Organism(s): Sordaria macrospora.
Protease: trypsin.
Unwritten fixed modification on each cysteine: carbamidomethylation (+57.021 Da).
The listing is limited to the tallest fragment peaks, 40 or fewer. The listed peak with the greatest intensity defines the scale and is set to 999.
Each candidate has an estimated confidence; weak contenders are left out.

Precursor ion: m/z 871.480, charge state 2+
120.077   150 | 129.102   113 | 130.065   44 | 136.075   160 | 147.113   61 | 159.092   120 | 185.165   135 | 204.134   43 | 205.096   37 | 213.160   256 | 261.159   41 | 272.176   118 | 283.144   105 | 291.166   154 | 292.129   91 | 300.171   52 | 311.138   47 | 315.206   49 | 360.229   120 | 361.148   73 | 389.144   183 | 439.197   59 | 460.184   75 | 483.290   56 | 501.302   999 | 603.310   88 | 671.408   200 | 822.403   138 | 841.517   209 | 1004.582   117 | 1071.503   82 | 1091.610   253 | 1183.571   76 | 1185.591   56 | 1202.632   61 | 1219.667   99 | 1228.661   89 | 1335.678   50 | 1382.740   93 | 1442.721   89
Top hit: VLFYQSYGIGIPLSGK (prob. 0.99)
Modifications: none
Formula: C84H128N18O22
Monoisotopic mass: 1740.9451 Da
Backbone bonds with an ion: 11 of 15
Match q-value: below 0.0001
Source protein: FAD-binding PCMH-type domain-containing protein (SMACR_08015, A0A8S8ZRF8)
Precursor neutral mass: 1740.945 Da
Order taken from the database: V1-L2, G8-I9, G10-I11, P12-L13
Fragment ions: {"147.113": "y1", "204.134": "y2", "291.166": "y3", "501.302": "y5", "671.408": "y7", "841.517": "y9", "1004.582": "y10", "1091.610": "y11", "1219.667": "y12", "1382.740": "y13", "213.160": "b2", "360.229": "b3", "129.102": "y1-18", "483.290": "y5-18", "1202.632": "y12-17", "185.165": "a2", "261.159": "internal LF", "283.144": "internal FY-28", "292.129": "internal YQ", "311.138": "internal FY", "439.197": "internal FYQ", "136.075": "Imm-Y"}